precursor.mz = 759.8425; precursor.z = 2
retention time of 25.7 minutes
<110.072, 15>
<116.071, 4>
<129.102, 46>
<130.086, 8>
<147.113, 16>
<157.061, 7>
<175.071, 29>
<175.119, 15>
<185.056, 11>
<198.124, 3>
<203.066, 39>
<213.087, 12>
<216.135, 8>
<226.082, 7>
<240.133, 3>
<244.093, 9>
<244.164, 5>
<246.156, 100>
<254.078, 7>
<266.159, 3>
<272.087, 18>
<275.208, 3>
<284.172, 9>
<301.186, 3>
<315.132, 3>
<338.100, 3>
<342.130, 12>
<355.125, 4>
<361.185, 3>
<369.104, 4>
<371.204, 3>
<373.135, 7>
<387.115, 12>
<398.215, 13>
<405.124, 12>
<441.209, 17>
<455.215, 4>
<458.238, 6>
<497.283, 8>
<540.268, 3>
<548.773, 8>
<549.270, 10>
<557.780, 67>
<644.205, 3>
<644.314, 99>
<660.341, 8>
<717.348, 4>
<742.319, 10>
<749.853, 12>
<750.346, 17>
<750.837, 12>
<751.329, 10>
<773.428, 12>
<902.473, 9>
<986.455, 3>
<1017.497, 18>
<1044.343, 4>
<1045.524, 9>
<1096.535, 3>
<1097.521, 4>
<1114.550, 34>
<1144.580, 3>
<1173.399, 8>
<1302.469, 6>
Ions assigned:
y1: 147.113
y2: 284.172
y3: 398.215
y4: 497.283
y5: 660.341
y6: 773.428
y7: 902.473
y8: 1017.497
y9: 1114.550
y9++: 557.780
b2: 203.066
b4: 405.124
y1-H2O: 129.102
y1-NH3: 130.086
y2-H2O: 266.159
y9-H2O: 1096.535
y9-NH3: 1097.521
y9-H2O++: 548.773
y9-NH3++: 549.270
b2-H2O: 185.056
b3-H2O: 272.087
b4-H2O: 387.115
a2: 175.071
prec-H2O++: 750.837
prec-NH3++: 751.329
internal-DP: 213.087
internal-PN(deam)E: 342.130
internal-PN(deam)EL: 455.215
internal-PN(deam)ELYV: 717.348
immonium H: 110.072
Possible identities:
* DSSDPN(deam)ELYVNHK (firm)
Mods: deamidation on N6 | Chemical formula: C64H95N17O26 | Theoretical neutral mass: 1517.6634 Da | Precursor mass error: +4.6 ppm

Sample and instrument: The sample was obtained from Homo sapiens. Recorded for this sample: strain: LoVo. Proteins were digested with trypsin. Acquired with HCD fragmentation.